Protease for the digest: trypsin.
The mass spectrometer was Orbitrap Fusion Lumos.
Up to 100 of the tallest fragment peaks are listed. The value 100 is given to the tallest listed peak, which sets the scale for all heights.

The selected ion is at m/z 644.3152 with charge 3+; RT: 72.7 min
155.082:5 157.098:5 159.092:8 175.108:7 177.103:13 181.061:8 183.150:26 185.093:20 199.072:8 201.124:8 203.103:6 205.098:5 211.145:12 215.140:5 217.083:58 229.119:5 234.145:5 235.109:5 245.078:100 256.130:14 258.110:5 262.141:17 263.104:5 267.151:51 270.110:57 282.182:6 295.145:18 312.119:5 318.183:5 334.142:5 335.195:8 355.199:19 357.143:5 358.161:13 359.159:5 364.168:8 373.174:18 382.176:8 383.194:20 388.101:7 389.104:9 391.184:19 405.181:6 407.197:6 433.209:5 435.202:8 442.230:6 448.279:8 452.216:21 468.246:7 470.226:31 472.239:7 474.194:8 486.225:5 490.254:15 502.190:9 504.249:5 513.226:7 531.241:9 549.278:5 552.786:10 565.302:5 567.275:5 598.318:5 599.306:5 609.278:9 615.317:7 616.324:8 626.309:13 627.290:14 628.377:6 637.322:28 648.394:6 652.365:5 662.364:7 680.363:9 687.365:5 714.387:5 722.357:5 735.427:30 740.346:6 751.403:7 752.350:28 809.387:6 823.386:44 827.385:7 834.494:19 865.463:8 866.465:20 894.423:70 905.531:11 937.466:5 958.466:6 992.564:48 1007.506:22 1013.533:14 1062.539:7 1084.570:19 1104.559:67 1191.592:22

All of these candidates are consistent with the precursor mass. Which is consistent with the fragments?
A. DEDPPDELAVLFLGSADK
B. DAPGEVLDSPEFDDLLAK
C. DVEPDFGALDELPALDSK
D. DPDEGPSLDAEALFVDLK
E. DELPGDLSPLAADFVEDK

E: DELPGDLSPLAADFVEDK. b and y ions matched to peaks: 2 for A, 0 for B, 2 for C, 0 for D and 15 for E.

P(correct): 99%
Peaks accounted for: 217.08 a2; 245.08 b2; 258.11 int. AAD; 262.14 y2; 270.11 int. PGD; 282.18 int. PLA; 334.14 int. ADF; 358.16 b3; 373.17 y3-H2O; 383.19 int. LPGD; 391.18 y3; 405.18 int. AADF; 433.21 int. ADFV; 468.25 int. PLAAD; 470.23 int. PGDLS; 472.24 y4-H2O; 490.25 y4; 552.79 y10^2; 567.28 int. PGDLSP; 615.32 int. PLAADF; 637.32 y5; 740.35 b7; 752.35 y6; 823.39 y7; 827.39 b8; 894.42 y8; 1007.51 y9; 1104.56 y10; 1191.59 y11
Likely interfering peptide: FFSAVSTVLTSK [z=2] - 234.15 y2; 295.15 b2; 335.20 y3; 382.18 b3; 448.28 y4; 648.39 y6; 735.43 y7; 834.49 y8; 905.53 y9; 992.56 y10